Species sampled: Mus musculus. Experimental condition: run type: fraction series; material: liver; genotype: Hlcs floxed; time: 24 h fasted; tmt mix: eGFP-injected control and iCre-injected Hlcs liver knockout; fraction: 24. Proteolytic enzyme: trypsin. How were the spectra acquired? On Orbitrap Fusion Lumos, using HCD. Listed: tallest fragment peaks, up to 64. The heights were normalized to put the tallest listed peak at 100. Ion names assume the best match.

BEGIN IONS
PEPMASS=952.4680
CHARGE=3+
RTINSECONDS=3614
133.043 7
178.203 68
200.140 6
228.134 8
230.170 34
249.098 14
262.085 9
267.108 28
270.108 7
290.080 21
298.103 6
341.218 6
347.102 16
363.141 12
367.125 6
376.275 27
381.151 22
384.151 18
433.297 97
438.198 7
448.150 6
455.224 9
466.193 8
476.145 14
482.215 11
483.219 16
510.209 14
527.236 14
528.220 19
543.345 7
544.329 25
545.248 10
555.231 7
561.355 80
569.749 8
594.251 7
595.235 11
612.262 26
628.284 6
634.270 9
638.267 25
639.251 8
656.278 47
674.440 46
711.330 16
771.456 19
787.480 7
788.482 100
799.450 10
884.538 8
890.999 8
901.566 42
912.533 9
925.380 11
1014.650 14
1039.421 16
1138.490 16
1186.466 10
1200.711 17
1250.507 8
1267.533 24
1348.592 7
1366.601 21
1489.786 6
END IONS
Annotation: 133.043 = imm(C(cam)) | 200.140 = IN-CO internal | 228.134 = IN internal | 230.170 = tag ion | 249.098 = b2-H2O | 262.085 = C[Carbamidomethyl]E-CO internal | 267.108 = b2 | 270.108 = PGD internal | 290.080 = C[Carbamidomethyl]E internal | 341.218 = LIN internal | 347.102 = C[Carbamidomethyl]EG internal | 363.141 = b3-H2O | 376.275 = y1 | 381.151 = b3 | 384.151 = PGDN internal | 433.297 = y2 | 476.145 = C[Carbamidomethyl]EGE internal | 483.219 = PGDNV internal | 510.209 = b4-H2O | 527.236 = HNFQ internal | 528.220 = b4 | 543.345 = y3-H2O | 544.329 = y3-NH3 | 561.355 = y3 | 569.749 = b10^2 | 612.262 = PGDNVE internal | 628.284 = a5 | 634.270 = b11^2 | 638.267 = b5-H2O | 639.251 = b5-NH3 | 656.278 = b5 | 674.440 = y4 | 771.456 = y5-NH3 | 788.482 = y5 | 884.538 = y6-NH3 | 901.566 = y6 | 925.380 = b8 | 1014.650 = y7 | 1039.421 = b9 | 1138.490 = b10 | 1200.711 = y9 | 1250.507 = b11-NH3 | 1267.533 = b11 | 1348.592 = b12-H2O | 1366.601 = b12 | 1489.786 = y11
Peptide call: EHNFQPGDNVEVC[Carbamidomethyl]EGELINLQGK[TMT6plex], 0.99
Chemical formula: C119[13C]4H192N33[15N]O42S | Mass error: +2.2 ppm | Bond coverage: 17 of 22 | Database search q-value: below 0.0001 | Source protein: Transcription elongation factor SPT5 (Supt5h, O55201) | Location: 415-437 | Species: Mus musculus | Precursor neutral mass: 2854.382 Da